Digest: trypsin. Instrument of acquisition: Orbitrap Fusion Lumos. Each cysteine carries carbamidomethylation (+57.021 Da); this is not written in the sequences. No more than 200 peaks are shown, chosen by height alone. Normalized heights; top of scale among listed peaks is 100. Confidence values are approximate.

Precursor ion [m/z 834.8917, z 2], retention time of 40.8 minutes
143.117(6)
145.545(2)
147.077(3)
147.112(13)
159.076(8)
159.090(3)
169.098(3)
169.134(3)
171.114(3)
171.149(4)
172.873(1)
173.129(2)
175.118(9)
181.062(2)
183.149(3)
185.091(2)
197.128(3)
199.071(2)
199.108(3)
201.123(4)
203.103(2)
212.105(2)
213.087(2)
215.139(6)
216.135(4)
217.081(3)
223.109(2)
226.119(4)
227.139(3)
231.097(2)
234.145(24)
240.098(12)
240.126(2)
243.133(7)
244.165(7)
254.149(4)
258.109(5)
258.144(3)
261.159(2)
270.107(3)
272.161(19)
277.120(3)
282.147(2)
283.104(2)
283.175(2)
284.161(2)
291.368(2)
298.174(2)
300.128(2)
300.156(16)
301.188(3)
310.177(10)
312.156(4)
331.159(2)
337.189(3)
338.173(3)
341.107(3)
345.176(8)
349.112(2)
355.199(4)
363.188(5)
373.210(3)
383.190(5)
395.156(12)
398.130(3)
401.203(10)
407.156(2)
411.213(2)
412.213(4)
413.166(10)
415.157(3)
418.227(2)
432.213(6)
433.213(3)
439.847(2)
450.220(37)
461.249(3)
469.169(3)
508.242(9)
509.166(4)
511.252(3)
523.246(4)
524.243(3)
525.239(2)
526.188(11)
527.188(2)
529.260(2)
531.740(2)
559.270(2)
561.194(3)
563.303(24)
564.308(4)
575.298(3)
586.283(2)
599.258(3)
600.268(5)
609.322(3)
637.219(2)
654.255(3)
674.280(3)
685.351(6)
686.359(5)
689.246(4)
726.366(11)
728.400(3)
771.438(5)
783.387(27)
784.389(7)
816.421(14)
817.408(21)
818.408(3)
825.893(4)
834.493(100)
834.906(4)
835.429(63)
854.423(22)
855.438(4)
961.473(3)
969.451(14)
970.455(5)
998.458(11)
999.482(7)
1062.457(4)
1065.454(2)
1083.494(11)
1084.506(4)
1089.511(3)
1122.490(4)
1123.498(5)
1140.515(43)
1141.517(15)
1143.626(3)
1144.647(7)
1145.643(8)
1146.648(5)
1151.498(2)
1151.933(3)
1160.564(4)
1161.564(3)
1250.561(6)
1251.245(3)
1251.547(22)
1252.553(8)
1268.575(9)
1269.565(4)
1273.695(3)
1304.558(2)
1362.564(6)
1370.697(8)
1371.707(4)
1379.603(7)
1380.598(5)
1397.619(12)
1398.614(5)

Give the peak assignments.
y11 at 1140.515, y4 at 450.220, y7 at 783.387, y2 at 234.145, y5 at 563.303, y12-NH3 at 1251.547, y8 at 854.423, b3 at 272.161, internal GIE at 300.156, y11 isotope at 1141.517, y9 at 969.451, y1 at 147.112, y13 at 1397.619, internal EQ-H2O at 240.098, y6 at 726.366, y10 at 1083.494, b4 at 401.203, y12 at 1268.575, y3-H2O at 345.176, y12-NH3 isotope at 1252.553, b2 at 159.076, internal IE at 243.133, y7 isotope at 784.389, a3 at 244.165, y13-H2O at 1379.603, y12-H2O at 1250.561, internal GI-CO at 143.117, y4-H2O at 432.213, internal IE-CO at 215.139, y13 isotope at 1398.614, y13-H2O isotope at 1380.598, b4-H2O at 383.190, y3 at 363.188, y9 isotope at 970.455, y11-NH3 at 1123.498, internal EQ at 258.109, y5 isotope at 564.308, b3-H2O at 254.149, internal LS at 201.123, y10 isotope at 1084.506, y2-H2O at 216.135, a4 at 373.210, internal GI at 171.114, y4-H2O isotope at 433.213, b5-H2O at 511.252, internal SE at 217.081, internal QGND at 415.157, internal SE-H2O at 199.071, b5 at 529.260, internal DAGY at 407.156, b6 at 586.283, internal QGN at 300.128, internal LS-CO at 173.129

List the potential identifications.
  TGIEQGNDAGYLSESK: 0.99

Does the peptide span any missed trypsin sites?
Count: 0.

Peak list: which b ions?
b2, b3, b4, b5 and b6.